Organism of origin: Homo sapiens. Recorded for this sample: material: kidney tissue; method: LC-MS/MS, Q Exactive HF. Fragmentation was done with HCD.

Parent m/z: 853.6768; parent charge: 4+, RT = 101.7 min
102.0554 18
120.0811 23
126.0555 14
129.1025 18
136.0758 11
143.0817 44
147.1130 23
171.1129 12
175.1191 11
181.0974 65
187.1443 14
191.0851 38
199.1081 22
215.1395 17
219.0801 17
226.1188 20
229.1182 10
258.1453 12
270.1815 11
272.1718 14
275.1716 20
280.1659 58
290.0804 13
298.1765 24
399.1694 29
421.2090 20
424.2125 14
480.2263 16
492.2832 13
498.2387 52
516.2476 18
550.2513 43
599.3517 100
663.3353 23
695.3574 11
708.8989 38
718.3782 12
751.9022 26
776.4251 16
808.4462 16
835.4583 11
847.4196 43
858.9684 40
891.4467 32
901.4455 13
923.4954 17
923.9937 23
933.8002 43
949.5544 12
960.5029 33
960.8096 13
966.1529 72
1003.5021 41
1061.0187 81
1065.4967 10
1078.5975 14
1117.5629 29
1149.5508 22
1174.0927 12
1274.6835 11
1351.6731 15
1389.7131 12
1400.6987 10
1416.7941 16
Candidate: SMPTVPPPEELLDC(cam)ETLIDQYLRDPNLQK
Confidence in the match: 99%
Modified residues: carbamidomethylation on C14 | Formula: C149H239N37O50S2 | Precursor mass error: +1.3 ppm | Intensity explained: 73% | Source protein: Acyl-coenzyme A thioesterase 8 (ACOT8, O14734) | Organism: Homo sapiens | Order not fixed by the main ion series: S1-M2, P3-V5, P8-E10, Q20-Y21, L22-D24, P25-L27
Ion assignments: 102.0554 is immonium E, 129.1025 is y1-H2O+, 136.0758 is immonium Y, 147.1130 is y1+, 171.1129 is int PT-CO, 181.0974 is int PT-H2O, 187.1443 is int TL-CO, 191.0851 is a2+, 199.1081 is int PT, 215.1395 is int TL, 219.0801 is b2+, 229.1182 is int LD, 258.1453 is y2-NH3+, 275.1716 is y2+, 280.1659 is int PTV-H2O, 290.0804 is int C(cam)E, 298.1765 is int PTV, 399.1694 is b4-H2O+, 421.2090 is int PPPE, 492.2832 is y8++, 498.2387 is b5-H2O+, 516.2476 is b5+, 550.2513 is int PPPEE, 599.3517 is y5+, 663.3353 is int PPPEEL, 695.3574 is y11++, 751.9022 is y12++, 808.4462 is y13++, 858.9684 is y14++, 901.4455 is y22+++, 923.4954 is y15++, 923.9937 is y15++ 13C, 933.8002 is y23+++, 966.1529 is y24+++, 1003.5021 is y16++, 1061.0187 is y17++, 1065.4967 is b10+, 1117.5629 is y18++, 1174.0927 is y19++, 1274.6835 is y10+, 1351.6731 is y22++, 1389.7131 is y11+